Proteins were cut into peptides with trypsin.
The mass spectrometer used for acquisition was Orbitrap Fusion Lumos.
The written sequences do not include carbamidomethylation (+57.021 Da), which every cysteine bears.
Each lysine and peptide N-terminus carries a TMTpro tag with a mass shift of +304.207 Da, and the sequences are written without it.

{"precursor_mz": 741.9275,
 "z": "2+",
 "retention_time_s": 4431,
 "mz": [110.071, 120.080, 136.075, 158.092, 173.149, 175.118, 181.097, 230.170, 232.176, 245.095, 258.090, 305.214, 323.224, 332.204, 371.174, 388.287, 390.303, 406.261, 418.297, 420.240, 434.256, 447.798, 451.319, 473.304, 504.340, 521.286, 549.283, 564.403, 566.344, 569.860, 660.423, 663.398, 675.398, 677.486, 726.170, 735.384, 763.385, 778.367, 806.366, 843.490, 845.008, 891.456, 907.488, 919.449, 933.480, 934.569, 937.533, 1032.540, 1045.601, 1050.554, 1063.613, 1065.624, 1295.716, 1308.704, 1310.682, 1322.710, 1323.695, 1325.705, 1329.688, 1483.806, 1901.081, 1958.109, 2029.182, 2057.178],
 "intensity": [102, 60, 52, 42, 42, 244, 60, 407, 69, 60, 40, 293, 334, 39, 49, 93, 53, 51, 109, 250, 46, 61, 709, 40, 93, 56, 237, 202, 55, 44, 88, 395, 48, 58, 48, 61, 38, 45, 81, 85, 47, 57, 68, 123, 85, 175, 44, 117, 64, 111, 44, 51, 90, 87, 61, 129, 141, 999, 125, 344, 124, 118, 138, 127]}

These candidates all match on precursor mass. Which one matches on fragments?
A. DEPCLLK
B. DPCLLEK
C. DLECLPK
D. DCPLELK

A, peptide DEPCLLK.

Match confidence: 98%
Labelled peaks: y1 +K at 451.32 | y2 +L at 564.40 | y3 +L at 677.49 | y5 +PC at 934.57 | y6 +E at 1063.61 | b1 +D at 420.24 | b2 +E at 549.28 | b4 +PC at 806.37 | b5 +L at 919.45 | b6 +L at 1032.54 | y6-H2O at 1045.60 | a2 at 521.29 | a4 at 778.37 | a5 at 891.46 | internal-PCL at 371.17 | whole tag at 305.21